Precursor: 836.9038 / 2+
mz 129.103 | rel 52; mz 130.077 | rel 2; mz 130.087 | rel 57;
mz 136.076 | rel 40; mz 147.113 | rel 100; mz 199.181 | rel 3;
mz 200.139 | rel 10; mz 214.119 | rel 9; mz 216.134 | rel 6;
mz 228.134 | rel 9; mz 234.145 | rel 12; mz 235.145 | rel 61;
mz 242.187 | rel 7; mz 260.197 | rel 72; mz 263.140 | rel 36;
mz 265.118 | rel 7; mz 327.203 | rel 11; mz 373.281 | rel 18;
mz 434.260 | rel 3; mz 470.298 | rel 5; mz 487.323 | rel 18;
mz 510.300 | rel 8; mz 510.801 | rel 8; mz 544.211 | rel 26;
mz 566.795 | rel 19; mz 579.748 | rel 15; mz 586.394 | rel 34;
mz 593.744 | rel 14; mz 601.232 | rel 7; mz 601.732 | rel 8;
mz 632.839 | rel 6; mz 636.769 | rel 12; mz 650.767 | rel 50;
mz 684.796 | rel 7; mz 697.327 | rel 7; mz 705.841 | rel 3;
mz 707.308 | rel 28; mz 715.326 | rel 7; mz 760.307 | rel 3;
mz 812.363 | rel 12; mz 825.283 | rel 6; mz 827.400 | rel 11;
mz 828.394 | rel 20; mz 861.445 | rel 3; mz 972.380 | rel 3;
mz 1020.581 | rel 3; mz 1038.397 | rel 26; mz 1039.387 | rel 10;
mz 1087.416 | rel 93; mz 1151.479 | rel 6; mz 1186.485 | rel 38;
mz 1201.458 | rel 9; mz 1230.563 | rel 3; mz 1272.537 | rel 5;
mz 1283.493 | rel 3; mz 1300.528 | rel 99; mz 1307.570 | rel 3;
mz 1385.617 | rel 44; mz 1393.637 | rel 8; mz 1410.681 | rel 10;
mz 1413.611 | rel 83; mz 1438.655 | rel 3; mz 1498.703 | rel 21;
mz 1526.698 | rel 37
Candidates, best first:
  VYYDRDC(cam)DVNLIK	high
Elemental formula: C73H113N19O24S
Mass error: +0.2 ppm
Explained intensity: 86%
Species: Paracoccus denitrificans
Measured neutral mass: 1671.793 Da
Fragment annotation:
- y1-H2O, 129.103
- y1-NH3, 130.087
- immonium Y, 136.076
- y1, 147.113
- internal NL-CO, 200.139
- internal VN, 214.119
- internal NL, 228.134
- a2, 235.145
- y2-H2O, 242.187
- y2, 260.197
- b2, 263.140
- internal VNL, 327.203
- y3, 373.281
- y4-NH3, 470.298
- y4, 487.323
- b8++, 544.211
- y9++, 566.795
- y5, 586.394
- b9++, 593.744
- b10++, 650.767
- b5, 697.327
- y11++, 705.841
- b11++, 707.308
- b6, 812.363
- parent-NH3++, 828.394
- y7, 861.445
- b7, 972.380
- b8, 1087.416
- b9, 1186.485
- a10, 1272.537
- b10-NH3, 1283.493
- b10, 1300.528
- a11, 1385.617
- y11-NH3, 1393.637
- y11, 1410.681
- b11, 1413.611
- a12, 1498.703
- b12, 1526.698

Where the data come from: The sample was taken from Paracoccus denitrificans PD1222. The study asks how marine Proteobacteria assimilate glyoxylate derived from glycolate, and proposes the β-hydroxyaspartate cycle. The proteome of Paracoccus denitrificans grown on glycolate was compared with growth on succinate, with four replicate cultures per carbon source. Sample details: strain: PD1222; material: cells; time: mid-exponential phase; extract: SDS lysate, tryptic peptides (SP3). Proteolysis was carried out with trypsin. Note that the instrument was Q Exactive.